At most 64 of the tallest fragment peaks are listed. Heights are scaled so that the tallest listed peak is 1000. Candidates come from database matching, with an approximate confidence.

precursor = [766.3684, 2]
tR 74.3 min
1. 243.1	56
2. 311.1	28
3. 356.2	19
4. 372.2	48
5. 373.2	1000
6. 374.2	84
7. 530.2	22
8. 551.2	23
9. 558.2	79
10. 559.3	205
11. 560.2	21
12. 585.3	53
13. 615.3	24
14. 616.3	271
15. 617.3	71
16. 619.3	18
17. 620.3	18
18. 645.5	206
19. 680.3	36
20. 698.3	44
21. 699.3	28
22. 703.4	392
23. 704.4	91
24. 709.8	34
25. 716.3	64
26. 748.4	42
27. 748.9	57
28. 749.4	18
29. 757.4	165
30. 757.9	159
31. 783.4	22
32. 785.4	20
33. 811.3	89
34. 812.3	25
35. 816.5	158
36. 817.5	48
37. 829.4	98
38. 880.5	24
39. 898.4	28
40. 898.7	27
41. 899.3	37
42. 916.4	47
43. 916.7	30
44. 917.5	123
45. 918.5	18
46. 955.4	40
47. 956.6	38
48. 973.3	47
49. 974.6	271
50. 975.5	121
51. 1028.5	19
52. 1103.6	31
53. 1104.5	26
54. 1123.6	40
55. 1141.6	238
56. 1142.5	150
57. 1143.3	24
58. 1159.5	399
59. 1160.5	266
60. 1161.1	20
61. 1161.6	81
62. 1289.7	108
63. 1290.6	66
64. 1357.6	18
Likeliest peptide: IEEGEGTLSGWPTR
ID confidence: 0.99
Mods: none; Theoretical neutral mass: 1530.7314 Da; Share of listed intensity explained: 86%; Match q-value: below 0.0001; Taxon: Prymnesium parvum; Neutral mass: 1530.722 Da
Peaks accounted for: y3 373.2, y4 559.3, y5 616.3, y6 703.4, y7 816.5, y8 917.5, y9 974.6, y10 1103.6, y11 1160.5, y12 1289.7, y12++ 645.5, y13++ 709.8, b2 243.1, b3 372.2, b5 558.2, b6 615.3, b7 716.3, b8 829.4, b9 916.4, b10 973.3, b11 1159.5, b13 1357.6, y3-NH3 356.2, b7-H2O 698.3, b8-H2O 811.3, b9-H2O 898.4, b10-H2O 955.4, b11-H2O 1141.6, a5 530.2, prec-H2O++ 757.4, y3 13C 374.2, y4 13C 560.2, y5 13C 617.3, y6 13C 704.4, b8-H2O 13C 812.3, y7 13C 817.5, y8 13C 918.5, y9 13C 975.5, y10 13C 1104.5, b11-H2O 13C 1142.5, y12 13C 1290.6

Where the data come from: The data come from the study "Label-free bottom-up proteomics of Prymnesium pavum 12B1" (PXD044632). Derived from Prymnesium parvum. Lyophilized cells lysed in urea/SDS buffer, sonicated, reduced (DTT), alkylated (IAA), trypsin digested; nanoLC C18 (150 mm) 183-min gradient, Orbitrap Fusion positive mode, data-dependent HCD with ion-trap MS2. Recorded for this sample: strain: 12B1; material: lyophilized cell pellet; extract: tryptic peptides (urea/SDS lysate). The peptides result from digestion with trypsin. The instrument in this experiment was Orbitrap Fusion; ions were fragmented by CID. Fragments were measured at unit resolution, so match them within 0.5 m/z.